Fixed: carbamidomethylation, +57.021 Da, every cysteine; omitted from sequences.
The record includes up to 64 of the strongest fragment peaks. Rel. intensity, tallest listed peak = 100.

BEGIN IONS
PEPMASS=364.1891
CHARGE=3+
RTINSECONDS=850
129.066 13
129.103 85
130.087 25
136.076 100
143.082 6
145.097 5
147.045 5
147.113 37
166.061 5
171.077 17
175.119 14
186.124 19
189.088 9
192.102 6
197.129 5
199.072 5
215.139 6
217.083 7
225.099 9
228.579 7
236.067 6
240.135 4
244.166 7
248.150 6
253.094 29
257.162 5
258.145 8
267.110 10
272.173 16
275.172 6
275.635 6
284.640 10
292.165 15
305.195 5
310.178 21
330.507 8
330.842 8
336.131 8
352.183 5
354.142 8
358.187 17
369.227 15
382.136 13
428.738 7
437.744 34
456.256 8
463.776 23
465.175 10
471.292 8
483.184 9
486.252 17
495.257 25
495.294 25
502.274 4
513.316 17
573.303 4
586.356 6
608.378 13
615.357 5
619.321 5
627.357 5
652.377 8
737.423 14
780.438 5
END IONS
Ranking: {"TDHELGKYK": "99%"}
PTMs: none | Molecular formula: C48H75N13O16 | Calculated monoisotopic mass: 1089.5455 Da | Share of listed intensity explained: 68% | Backbone bonds with an ion: 7 of 8 | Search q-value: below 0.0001 | From protein: Rac GTPase-activating protein 1 (RACGAP1, Q9H0H5) | Residues: 47-55 | Precursor neutral mass: 1089.545 Da | Residues the ladder does not order: G6-K7
Fragment annotation: 136.08 immonium Y; 129.10 y1-H2O; 147.11 y1; 437.74 y7^2; 253.09 internal DH; 495.29 y4; 495.26 y8^2; 130.09 y1-NH3; 310.18 y2; 186.12 internal GK; 486.25 y8-H2O^2; 358.19 parent-H2O^3; 292.17 y2-H2O; 737.42 y6; 382.14 internal DHE; 608.38 y5; 267.11 internal HE; 465.18 b4-H2O; 189.09 a2; 225.10 internal DH-CO; 483.18 b4; 354.14 b3; 330.84 y8^3+i; 336.13 b3-H2O; 330.51 y8^3; 217.08 b2; 428.74 y7-H2O^2; 248.15 y4^2; 199.07 b2-H2O

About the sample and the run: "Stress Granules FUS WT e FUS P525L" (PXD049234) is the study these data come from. Sample organism: Homo sapiens. Experimental condition: material: stress granule immunoprecipitate; genotype: FUS wild type; treatment: anti-GFP pull-down (GFP-G3BP1); stress: sodium arsenite 0.5 mM. Proteins were subjected to digestion with trypsin. Data were collected with HCD fragmentation on Orbitrap Exploris 480.